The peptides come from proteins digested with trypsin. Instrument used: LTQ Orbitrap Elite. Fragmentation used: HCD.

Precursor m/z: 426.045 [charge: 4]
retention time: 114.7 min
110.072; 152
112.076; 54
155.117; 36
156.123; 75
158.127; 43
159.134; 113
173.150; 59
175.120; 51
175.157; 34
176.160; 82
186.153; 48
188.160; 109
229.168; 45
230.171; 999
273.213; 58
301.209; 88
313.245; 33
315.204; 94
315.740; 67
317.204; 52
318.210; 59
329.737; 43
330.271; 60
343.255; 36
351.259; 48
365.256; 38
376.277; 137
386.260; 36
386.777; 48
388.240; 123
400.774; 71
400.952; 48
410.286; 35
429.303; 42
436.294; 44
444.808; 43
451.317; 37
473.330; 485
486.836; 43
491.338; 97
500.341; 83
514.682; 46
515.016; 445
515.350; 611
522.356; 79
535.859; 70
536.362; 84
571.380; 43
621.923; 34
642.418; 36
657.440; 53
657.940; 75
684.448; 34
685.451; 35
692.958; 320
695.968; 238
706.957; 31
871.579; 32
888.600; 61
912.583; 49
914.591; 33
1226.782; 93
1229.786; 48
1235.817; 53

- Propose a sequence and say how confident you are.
  #1 [TMT6plex]-AK[TMT6plex]AAAK[TMT6plex]PK[TMT6plex] (prob. 99%)

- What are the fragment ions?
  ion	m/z
cleaved tag	230.17
a1	273.21
b1	301.21
b2++	329.74
b3++	365.26
y1	376.28
b4++	400.77
b6+++	410.29
b5++	436.29
y4++	451.32
y2	473.33
y5++	486.84
y6++	522.36
b5	871.58

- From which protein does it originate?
  Histone H1.5 (H1-5, P43276), residues 174 to 181 (other genes whose proteins hold it: 1).

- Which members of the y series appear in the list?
  y1, y2, y4, y5 and y6.

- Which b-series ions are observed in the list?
  b1, b2, b3, b4, b5 and b6.

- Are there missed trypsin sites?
  Missed sites: 1, after K2.